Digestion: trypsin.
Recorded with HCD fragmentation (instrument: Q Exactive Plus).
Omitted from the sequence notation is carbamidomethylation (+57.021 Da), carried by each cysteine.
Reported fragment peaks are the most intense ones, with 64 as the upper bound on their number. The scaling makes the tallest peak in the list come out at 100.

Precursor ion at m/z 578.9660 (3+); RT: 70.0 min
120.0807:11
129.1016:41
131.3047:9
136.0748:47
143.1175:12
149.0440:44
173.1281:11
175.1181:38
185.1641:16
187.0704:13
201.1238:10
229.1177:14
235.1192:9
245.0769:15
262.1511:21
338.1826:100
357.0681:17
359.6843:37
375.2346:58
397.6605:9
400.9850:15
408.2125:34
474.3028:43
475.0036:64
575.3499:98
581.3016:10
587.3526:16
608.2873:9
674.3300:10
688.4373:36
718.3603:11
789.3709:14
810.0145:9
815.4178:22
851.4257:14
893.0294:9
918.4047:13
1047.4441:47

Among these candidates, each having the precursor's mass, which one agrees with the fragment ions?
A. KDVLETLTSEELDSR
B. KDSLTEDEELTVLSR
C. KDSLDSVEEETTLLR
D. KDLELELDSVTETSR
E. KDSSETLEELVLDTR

B

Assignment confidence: confident, 99%
Ions assigned:
* 175.1181 = y1
* 262.1511 = y2
* 375.2346 = y3
* 474.3028 = y4
* 575.3499 = y5
* 674.3300 = b6
* 688.4373 = y6
* 789.3709 = b7
* 918.4047 = b8
* 1047.4441 = b9